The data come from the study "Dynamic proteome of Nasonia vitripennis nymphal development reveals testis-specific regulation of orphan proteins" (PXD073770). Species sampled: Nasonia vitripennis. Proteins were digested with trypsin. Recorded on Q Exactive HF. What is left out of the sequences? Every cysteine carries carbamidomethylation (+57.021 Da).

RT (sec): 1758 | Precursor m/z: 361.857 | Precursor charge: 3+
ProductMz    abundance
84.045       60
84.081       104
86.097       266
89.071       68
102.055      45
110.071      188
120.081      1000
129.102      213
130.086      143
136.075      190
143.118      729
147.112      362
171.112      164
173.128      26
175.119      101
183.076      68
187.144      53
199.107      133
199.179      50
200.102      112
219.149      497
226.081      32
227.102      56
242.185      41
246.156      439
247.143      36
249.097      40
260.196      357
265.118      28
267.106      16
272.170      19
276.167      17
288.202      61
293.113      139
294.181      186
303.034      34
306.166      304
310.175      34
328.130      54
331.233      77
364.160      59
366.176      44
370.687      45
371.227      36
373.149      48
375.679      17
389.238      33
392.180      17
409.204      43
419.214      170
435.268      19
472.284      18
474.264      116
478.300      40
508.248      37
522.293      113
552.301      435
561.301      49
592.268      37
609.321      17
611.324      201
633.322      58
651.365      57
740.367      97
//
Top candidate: FVPEHLDAR
Est. probability: 99%
Elemental formula: C49H74N14O14
Monoisotopic mass: 1082.5509 Da
Intensity explained: 47%
Protein match: Chitinase (A0A7M7QHC3)
Residues: 232-240
Protein's organism: Nasonia vitripennis
Stretches of unproven order: F1-V2, L6-D7
Annotated peaks:
imm. E-H2O 84.045
imm. L/I 86.097
imm. E 102.055
imm. H 110.071
imm. F 120.081
y1 175.119
int PE-CO 199.107
a2 219.149
int PE 227.102
y2 246.156
b2 247.143
int EH-H2O 249.097
int EH 267.106
y5^2 306.166
int PEH 364.160
int HLD 366.176
y6^2 370.687
y7^2 419.214
y4 474.264
int PEHLD 592.268
y5 611.324
y6 740.367